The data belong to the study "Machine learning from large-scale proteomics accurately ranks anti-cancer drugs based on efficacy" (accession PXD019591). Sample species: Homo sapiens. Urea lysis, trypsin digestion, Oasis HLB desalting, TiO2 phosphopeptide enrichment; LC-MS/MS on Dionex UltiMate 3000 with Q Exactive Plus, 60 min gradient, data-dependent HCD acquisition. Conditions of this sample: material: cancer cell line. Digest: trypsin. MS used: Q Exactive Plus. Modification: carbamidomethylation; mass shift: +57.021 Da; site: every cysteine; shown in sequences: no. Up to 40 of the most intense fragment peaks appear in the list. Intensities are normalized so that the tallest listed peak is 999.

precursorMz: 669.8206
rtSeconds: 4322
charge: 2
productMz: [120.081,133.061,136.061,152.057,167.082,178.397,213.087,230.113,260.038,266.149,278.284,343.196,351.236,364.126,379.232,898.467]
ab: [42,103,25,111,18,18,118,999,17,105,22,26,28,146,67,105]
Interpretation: S[Phospho]PVIGSEVFLPN (0.99)
Calculated monoisotopic mass: 1337.6268 Da
Mass error: -0.1 ppm
Ion assignments: F immonium at 120.081, y1 at 133.061, b2-H3PO4 at 167.082, y2-NH3 at 213.087, y2 at 230.113, b3-H3PO4 at 266.149, y3 at 343.196, b3 at 364.126, b4-H3PO4 at 379.232, b9-H3PO4 at 898.467